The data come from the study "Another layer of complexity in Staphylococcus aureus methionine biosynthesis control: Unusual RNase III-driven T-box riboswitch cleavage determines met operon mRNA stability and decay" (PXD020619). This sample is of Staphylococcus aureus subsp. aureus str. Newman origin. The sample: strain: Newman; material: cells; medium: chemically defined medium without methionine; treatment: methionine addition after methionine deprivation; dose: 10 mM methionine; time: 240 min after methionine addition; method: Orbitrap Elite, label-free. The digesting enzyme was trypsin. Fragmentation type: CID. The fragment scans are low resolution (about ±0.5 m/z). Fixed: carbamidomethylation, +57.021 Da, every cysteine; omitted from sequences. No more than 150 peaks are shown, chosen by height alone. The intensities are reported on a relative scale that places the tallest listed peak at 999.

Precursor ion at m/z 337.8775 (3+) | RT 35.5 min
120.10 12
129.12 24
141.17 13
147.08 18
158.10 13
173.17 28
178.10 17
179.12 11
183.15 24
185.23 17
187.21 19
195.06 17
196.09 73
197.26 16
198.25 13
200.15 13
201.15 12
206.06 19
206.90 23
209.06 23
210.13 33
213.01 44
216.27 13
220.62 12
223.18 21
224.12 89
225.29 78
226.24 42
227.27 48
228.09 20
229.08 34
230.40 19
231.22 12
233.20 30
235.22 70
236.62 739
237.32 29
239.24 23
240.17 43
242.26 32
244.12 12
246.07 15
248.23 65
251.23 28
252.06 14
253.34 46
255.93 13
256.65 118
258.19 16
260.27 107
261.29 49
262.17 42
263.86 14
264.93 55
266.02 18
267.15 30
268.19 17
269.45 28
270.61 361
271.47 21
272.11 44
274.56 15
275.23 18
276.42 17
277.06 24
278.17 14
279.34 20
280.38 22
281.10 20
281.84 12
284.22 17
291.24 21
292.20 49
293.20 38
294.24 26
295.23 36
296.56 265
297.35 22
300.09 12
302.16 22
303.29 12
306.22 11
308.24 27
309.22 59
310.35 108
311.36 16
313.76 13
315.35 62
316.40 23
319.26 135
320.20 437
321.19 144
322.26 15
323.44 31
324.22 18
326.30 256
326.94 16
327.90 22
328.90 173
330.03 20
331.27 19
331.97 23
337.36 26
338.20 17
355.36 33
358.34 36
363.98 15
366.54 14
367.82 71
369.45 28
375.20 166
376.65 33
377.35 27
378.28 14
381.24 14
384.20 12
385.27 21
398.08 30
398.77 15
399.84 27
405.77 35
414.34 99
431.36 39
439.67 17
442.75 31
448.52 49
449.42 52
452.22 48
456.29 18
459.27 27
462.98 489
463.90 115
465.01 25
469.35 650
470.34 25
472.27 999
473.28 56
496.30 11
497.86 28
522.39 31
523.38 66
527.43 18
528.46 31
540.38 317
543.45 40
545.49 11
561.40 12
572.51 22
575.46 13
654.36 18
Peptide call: KILNAPDLK - high, 99%
Modified residues: none | Formula: C46H82N12O13 | Monoisotopic mass: 1010.6124 Da | Precursor mass error: -1.7 ppm | Matched intensity: 46% | Backbone bonds with an ion: 5 of 8 | From protein: Aspartate-semialdehyde dehydrogenase (asd, A0A0H3KGC8) | Position in protein: 211-219 | Protein's organism: Staphylococcus aureus
Annotation: 224.12 b2-18, 236.62 y4^2, 260.27 y2, 270.61 b5^2, 310.35 b6-18^2, 319.26 b6^2, 320.20 y6-18^2, 355.36 b3, 375.20 y3, 469.35 b4, 470.34 b4 13C, 472.27 y4, 473.28 y4 13C, 540.38 b5